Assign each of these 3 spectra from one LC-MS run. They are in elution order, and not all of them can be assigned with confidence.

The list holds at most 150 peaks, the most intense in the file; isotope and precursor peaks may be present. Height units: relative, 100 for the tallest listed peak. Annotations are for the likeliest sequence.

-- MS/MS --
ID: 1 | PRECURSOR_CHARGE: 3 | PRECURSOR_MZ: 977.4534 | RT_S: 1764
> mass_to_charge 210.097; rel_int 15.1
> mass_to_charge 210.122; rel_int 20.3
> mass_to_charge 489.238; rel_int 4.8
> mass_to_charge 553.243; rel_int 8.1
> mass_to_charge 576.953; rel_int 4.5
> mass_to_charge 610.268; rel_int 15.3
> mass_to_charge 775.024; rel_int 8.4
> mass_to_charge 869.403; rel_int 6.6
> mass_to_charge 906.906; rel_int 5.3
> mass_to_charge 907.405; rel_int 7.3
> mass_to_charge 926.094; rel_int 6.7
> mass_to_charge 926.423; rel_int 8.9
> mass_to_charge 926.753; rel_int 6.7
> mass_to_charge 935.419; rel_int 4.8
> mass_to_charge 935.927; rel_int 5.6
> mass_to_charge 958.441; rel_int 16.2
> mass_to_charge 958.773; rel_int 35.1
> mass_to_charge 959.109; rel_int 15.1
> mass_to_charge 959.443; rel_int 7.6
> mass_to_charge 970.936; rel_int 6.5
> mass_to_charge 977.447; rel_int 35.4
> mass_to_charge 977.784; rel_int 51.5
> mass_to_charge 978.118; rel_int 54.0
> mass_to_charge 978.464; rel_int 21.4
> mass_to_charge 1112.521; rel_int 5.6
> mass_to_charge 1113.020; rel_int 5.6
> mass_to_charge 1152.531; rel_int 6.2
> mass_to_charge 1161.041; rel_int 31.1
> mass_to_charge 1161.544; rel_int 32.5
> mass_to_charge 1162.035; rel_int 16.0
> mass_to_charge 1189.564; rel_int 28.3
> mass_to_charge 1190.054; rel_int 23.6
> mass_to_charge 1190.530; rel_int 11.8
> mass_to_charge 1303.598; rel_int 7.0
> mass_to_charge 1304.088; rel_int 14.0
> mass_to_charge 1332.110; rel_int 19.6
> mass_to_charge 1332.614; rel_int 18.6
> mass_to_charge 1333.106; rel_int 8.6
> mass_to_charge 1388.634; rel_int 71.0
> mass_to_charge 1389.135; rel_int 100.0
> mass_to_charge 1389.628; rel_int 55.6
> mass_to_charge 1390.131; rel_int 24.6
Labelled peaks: 489.24 y5; 553.24 b6; 610.27 b7; 906.91 y19(2+); 907.41 y19(2+) M+1; 926.09 y30(3+); 926.42 y30(3+) M+1; 926.75 y30(3+) M+2; 935.42 y20(2+); 935.93 y20(2+) M+1; 958.44 y31(3+); 958.77 y31(3+) M+1; 959.11 y31(3+) M+2; 959.44 y31(3+) M+3; 970.94 y21(2+); 977.45 prec(3+); 977.78 prec(3+) M+1; 978.12 prec(3+) M+2; 1112.52 y24(2+); 1113.02 y24(2+) M+1; 1152.53 y25-NH3(2+); 1161.04 y25(2+); 1161.54 y25(2+) M+1; 1303.60 y28(2+); 1304.09 y28(2+) M+1; 1332.11 y29(2+); 1332.61 y29(2+) M+1; 1333.11 y29(2+) M+2; 1388.63 y30(2+); 1389.14 y30(2+) M+1; 1389.63 y30(2+) M+2; 1390.13 y30(2+) M+3
Interpretation: GPP[Oxidation]GPMGPP[Oxidation]GLAGPP[Oxidation]GESGREGAP[Oxidation]GAEGSP[Oxidation]GR (prob. 35%)

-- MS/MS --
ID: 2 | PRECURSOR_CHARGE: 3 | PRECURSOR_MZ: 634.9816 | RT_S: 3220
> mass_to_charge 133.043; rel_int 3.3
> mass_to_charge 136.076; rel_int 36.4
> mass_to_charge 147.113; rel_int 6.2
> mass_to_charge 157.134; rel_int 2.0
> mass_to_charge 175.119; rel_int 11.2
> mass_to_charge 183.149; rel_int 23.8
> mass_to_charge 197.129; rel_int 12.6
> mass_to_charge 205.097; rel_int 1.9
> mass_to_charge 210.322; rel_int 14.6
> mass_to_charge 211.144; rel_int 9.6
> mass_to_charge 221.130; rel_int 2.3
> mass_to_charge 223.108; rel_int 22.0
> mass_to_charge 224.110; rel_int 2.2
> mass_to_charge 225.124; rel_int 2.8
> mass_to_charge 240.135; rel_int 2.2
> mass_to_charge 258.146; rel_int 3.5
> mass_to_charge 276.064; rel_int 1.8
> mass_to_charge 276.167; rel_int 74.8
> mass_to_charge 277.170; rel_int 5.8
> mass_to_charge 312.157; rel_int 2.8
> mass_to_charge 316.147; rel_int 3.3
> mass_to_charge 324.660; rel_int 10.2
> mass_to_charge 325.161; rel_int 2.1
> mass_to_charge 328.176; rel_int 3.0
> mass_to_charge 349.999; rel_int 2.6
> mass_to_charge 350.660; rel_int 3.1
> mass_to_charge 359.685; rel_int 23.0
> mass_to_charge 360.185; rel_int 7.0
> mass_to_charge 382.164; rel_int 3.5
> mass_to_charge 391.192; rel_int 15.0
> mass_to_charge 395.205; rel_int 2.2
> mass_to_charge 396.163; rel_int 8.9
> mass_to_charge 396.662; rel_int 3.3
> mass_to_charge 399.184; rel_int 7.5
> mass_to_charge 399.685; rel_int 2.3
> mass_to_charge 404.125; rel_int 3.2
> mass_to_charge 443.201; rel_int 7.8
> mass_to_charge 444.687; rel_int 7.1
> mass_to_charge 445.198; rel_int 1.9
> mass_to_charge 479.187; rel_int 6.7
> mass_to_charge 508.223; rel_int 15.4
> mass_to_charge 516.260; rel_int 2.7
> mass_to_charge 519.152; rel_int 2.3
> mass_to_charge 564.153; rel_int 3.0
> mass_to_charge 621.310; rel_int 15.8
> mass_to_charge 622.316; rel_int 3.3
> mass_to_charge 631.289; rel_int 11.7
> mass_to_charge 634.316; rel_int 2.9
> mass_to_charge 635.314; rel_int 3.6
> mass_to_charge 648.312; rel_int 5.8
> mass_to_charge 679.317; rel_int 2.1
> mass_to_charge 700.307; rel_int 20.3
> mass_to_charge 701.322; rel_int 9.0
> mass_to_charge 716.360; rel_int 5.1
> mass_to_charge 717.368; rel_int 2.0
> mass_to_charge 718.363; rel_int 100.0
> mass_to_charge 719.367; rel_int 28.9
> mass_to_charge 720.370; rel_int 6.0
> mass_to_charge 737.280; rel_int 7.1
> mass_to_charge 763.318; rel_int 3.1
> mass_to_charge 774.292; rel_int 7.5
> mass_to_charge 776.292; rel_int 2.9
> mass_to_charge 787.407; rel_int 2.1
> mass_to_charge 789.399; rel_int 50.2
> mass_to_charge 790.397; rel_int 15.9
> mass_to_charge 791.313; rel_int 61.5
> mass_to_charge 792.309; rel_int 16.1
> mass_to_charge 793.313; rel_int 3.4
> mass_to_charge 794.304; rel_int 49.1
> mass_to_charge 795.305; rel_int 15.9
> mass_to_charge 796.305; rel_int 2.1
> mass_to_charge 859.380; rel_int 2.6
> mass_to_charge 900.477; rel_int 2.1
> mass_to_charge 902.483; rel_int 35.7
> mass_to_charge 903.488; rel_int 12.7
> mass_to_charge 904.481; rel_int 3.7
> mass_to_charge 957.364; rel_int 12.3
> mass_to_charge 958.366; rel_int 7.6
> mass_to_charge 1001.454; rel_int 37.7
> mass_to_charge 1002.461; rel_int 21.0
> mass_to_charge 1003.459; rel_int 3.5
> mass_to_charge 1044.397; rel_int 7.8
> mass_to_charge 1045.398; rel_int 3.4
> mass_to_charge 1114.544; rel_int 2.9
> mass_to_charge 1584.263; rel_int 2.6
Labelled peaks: 133.04 imm C(cam); 175.12 y1; 211.14 b2-NH3; 276.17 y2; 277.17 y2 M+1; 316.15 b5(2+); 391.19 y3; 396.16 b6(2+); 396.66 b6(2+) M+1; 404.13 internal C[Carbamidomethyl]QD; 444.69 b7(2+); 516.26 b4; 564.15 internal C[Carbamidomethyl]QDC[Carbamidomethyl]; 631.29 b5; 634.32 prec(3+); 716.36 y6; 717.37 y6 M+1; 763.32 a6; 774.29 b6-NH3; 787.41 y7; 791.31 b6; 900.48 y8; 1001.45 b8; 1002.46 b8 M+1; 1003.46 b8 M+2; 1114.54 b9
Interpretation: KVC[Carbamidomethyl]QDC[Carbamidomethyl]PLLAPLN[Deamidated]DTR isolated at M+2 (prob. 90%)
Monoisotopic mass: 1899.9183 Da; Explained intensity: 31%; Residues whose order the peaks leave open: K1-Q4, P11-N13

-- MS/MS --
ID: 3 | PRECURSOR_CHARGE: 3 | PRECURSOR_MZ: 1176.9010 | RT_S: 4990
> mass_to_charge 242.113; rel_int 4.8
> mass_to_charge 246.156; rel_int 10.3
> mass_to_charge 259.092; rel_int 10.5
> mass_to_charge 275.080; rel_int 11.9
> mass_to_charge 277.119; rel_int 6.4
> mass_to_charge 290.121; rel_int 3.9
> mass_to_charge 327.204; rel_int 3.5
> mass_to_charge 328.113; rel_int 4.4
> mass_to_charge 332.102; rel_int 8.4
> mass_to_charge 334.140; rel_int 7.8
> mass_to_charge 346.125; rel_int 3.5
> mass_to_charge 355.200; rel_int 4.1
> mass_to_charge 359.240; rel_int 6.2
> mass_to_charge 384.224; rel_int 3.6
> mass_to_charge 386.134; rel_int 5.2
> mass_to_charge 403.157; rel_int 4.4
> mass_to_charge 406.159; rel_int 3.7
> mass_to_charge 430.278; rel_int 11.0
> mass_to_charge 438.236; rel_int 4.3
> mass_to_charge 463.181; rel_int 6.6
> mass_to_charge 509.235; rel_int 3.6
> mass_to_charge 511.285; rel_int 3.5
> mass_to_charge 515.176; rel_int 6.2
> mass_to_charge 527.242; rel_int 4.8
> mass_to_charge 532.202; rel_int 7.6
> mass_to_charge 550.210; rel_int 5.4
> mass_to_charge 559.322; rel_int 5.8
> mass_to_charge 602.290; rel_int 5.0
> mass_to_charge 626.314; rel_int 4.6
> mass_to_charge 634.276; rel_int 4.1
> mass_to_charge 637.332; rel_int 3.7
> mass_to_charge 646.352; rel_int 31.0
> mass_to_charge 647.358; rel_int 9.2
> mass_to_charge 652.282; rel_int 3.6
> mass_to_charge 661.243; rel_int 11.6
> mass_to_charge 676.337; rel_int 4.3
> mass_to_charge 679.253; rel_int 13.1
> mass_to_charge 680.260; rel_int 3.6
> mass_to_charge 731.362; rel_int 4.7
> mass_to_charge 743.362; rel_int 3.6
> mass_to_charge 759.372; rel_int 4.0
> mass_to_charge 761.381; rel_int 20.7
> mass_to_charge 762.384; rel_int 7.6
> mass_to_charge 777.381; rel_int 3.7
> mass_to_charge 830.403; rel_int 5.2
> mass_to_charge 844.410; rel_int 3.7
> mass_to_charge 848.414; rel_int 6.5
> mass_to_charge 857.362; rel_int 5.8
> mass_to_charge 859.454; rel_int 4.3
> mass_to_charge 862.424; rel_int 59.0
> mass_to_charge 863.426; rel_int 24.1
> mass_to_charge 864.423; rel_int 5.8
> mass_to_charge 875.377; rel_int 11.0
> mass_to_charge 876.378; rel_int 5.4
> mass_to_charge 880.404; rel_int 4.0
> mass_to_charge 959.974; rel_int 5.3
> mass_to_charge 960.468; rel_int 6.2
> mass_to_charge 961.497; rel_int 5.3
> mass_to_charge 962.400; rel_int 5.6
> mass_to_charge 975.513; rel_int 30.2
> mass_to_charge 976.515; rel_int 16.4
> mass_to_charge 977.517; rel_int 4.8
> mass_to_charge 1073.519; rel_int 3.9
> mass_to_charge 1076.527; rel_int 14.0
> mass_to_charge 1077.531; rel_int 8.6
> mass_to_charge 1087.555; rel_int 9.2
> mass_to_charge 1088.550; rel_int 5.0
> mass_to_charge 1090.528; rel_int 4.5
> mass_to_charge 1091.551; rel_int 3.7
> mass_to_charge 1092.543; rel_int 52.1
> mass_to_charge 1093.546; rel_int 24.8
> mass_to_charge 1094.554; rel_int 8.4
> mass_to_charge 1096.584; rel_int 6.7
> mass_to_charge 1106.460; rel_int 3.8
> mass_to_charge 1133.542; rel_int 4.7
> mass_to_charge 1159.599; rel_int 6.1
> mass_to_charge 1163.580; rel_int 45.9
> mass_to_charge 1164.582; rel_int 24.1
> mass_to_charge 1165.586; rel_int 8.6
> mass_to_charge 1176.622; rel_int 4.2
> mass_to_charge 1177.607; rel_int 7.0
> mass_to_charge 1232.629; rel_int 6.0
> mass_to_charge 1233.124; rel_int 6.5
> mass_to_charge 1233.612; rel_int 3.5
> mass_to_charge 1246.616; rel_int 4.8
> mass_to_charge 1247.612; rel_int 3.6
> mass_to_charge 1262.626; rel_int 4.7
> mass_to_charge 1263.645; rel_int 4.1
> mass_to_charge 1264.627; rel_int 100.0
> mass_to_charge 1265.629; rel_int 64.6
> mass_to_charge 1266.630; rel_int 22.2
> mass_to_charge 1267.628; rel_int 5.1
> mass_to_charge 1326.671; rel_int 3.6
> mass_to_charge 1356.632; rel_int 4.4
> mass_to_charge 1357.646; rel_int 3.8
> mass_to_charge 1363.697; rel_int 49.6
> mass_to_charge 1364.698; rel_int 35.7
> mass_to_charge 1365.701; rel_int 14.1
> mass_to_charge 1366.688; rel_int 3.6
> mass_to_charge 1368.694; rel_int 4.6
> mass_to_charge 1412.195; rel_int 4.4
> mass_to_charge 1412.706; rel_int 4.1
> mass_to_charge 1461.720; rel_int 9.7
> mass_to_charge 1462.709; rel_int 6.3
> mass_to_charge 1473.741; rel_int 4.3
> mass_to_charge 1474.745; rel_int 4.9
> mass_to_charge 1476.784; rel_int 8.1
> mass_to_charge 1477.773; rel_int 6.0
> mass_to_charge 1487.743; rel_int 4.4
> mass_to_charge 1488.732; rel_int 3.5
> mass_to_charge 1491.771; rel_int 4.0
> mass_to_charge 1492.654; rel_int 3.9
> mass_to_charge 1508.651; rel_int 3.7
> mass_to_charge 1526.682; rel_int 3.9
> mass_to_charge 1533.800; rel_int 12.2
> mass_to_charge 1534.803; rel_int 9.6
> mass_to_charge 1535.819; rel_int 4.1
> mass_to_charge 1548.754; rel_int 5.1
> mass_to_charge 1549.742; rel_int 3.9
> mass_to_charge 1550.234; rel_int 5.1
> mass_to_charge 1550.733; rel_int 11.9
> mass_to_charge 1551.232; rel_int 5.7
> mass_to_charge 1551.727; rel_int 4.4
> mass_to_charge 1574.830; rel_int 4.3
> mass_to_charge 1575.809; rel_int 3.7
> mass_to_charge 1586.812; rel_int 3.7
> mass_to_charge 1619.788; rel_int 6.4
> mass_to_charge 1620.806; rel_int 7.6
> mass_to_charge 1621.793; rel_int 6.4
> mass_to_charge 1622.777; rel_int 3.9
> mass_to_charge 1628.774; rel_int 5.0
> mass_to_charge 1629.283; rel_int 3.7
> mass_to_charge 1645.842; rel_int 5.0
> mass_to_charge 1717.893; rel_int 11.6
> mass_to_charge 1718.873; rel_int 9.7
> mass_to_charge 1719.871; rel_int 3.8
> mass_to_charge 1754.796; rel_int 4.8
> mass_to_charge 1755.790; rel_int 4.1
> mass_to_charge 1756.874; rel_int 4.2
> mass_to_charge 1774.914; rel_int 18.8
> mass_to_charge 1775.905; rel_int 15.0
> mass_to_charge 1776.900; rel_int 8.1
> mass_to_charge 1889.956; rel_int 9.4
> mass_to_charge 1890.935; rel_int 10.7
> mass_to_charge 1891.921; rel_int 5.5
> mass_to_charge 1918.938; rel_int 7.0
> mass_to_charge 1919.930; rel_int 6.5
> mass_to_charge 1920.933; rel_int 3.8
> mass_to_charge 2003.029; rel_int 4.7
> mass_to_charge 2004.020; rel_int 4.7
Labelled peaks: 242.11 internal GPS; 246.16 y2; 328.11 internal EES-H2O; 334.14 b3; 346.13 internal EES; 355.20 internal PSGL; 359.24 y3; 406.16 internal FEE; 430.28 y4; 463.18 b4; 532.20 b5-H2O; 550.21 b5; 559.32 y5; 646.35 y6; 647.36 y6 M+1; 661.24 b6-H2O; 679.25 b6; 680.26 b6 M+1; 743.36 y7-H2O; 761.38 y7; 762.38 y7 M+1; 844.41 y8-H2O; 857.36 b8-H2O; 862.42 y8; 863.43 y8 M+1; 864.42 y8 M+2; 875.38 b8; 876.38 b8 M+1; 962.40 b9; 975.51 y9; 976.52 y9 M+1; 977.52 y9 M+2; 1073.52 y10-NH3; 1090.53 y10; 1106.46 b11; 1262.63 y12; 1326.67 y27(2+); 1508.65 b15-H2O; 1526.68 b15; 1754.80 b17; 1755.79 b17 M+1
Interpretation: GFEESEPVSGSFTTALDGPSGLVTAN[Deamidated]ITDSEALAR isolated at M+2 (prob. 90%)
Monoisotopic mass: 3525.6635 Da; Explained intensity: 28%; Residues whose order the peaks leave open: G1-E3, P7-V8, G10-S11, F12-A15, L16-D17, G18-V23, T24-A25, A34-R35

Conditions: Sample from Homo sapiens. Human aortic valve leaflets from heart transplant donors (controls) and from patients with calcific aortic valve disease, the latter split into noncalcified and calcified regions, were profiled by extracellular matrix proteomics to study hyalectan remodelling. This dataset holds the guanidine hydrochloride (core matrisome) extracts. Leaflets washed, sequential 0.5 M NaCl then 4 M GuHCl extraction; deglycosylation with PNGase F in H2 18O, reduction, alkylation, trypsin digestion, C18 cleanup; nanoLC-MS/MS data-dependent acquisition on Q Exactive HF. Conditions of this sample: material: aortic valve leaflet; extract: 4 M guanidine hydrochloride extract (core matrisome), deglycosylated. The peptides result from digestion with trypsin. Run on Q Exactive HF, fragmented with HCD.